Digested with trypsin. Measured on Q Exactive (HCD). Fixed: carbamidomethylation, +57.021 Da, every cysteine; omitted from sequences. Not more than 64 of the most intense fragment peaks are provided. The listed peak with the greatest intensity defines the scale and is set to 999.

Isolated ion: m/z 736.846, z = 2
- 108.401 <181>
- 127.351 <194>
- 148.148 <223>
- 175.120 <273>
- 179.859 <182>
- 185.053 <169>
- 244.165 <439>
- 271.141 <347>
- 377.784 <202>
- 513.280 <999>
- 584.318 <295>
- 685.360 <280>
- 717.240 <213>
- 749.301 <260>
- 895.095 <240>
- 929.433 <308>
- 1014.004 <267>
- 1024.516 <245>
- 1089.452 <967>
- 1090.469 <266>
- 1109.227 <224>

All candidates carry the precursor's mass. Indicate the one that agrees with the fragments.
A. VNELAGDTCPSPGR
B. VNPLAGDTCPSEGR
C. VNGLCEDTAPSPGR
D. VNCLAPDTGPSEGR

C.

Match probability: 99%
Labelled peaks:
175.120  y1
513.280  y5
584.318  y6
685.360  y7
929.433  y9
1089.452  y10
271.141  b3